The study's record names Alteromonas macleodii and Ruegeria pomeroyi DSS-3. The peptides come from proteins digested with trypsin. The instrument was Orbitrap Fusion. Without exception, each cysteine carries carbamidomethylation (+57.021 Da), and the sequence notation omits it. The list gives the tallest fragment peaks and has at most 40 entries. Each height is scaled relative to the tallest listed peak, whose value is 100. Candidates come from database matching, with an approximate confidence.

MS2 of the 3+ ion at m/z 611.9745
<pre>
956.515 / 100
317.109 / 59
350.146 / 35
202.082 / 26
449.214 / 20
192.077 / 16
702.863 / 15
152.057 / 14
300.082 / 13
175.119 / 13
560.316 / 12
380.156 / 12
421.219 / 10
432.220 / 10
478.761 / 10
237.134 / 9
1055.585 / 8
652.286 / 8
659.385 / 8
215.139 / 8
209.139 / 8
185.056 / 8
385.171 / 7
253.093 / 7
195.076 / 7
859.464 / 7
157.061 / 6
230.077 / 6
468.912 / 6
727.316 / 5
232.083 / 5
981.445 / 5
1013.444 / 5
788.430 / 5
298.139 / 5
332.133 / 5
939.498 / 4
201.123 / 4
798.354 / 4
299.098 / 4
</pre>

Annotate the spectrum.
y1 (175.119); y3 (432.220); y4 (560.316); y5 (659.385); y6 (788.430); y7 (859.464); y8 (956.515); y8²⁺ (478.761); y9 (1055.585); y12²⁺ (702.863); b2 (202.082); b3 (317.109); b2-NH3 (185.056); b3-H2O (299.098); b3-NH3 (300.082); int(HV-CO) (209.139); int(ND) (230.077); int(HV) (237.134); int(DH) (253.093); int(PAE) (298.139); int(PDH) (350.146); int(PDHV) (449.214)

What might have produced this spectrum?
SNDLPDHVPAEVKQER
Assignment confidence: 0.99

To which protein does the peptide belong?
Ribosomal protein uS12 methylthiotransferase RimO (rimO, Q5LUV8, Ruegeria pomeroyi), residues 368 to 383.

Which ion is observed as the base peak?
m/z 956.515 is identified as y8, representing the last 8 residues (PAEVKQER), charge 1+.

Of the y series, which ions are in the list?
y1, y3, y4, y5, y6, y7, y8, y9 and y12.

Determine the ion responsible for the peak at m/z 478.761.
m/z 478.761 is assigned as y8²⁺, that is, the last 8 residues (PAEVKQER), charge 2+.